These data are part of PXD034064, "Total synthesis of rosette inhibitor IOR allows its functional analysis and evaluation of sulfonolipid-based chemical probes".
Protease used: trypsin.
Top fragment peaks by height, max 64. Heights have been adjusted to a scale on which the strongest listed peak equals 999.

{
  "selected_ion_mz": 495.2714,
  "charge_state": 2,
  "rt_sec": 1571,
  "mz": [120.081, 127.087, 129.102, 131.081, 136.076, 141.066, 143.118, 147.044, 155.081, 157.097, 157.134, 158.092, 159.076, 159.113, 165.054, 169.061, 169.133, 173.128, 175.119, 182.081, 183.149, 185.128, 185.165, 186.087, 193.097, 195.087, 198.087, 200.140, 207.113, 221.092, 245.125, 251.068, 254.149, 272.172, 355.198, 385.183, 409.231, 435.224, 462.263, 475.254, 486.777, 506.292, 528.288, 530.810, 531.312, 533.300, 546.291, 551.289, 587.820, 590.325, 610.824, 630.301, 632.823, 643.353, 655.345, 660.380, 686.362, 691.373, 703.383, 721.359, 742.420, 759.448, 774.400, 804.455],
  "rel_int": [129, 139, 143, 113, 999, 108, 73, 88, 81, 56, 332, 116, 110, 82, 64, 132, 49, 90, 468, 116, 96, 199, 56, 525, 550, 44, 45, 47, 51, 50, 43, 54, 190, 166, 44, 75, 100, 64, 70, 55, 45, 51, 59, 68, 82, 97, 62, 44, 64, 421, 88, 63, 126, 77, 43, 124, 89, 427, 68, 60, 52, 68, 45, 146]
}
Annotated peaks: 175.119 -> y1; 462.263 -> y4; 533.300 -> y5; 590.325 -> y6; 691.373 -> y7; 804.455 -> y8; 186.087 -> b2; 245.125 -> y2-NH3; 169.061 -> b2-NH3; 158.092 -> a2
Ranking: {"ANLTGATVSR": 0.99}
Matched intensity: 29% | Bond coverage: 6 of 9 | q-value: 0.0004 | Protein match: Pentapeptide repeat protein (PTSG_05353, F2UA68) | Location: 660-669 | Protein's organism: Salpingoeca rosetta